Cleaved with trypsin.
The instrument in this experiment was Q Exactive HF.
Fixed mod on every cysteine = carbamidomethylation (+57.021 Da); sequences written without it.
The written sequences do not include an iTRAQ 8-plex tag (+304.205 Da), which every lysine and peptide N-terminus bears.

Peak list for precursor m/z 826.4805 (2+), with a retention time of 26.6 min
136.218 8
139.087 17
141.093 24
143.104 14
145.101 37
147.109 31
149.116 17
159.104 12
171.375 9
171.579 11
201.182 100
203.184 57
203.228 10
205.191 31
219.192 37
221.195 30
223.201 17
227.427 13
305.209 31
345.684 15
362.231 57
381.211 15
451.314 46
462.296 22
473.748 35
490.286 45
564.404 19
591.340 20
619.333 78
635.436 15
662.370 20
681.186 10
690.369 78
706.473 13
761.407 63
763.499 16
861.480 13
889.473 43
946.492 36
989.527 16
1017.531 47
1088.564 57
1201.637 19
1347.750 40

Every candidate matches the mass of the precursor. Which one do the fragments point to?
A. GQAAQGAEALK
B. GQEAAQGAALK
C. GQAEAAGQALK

B = GQEAAQGAALK. Totals of matched b and y ions: 8 for A, 15 for B and 12 for C.

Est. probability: 99%
What each peak is:
619.333 b3
690.369 b4
761.407 b5
1088.564 b9
362.231 b1
1017.531 b8
451.314 y1
490.286 b2
889.473 b6
946.492 b7
462.296 a2
591.340 a3
564.404 y2
1201.637 b10
989.527 a8
763.499 y5
635.436 y3
706.473 y4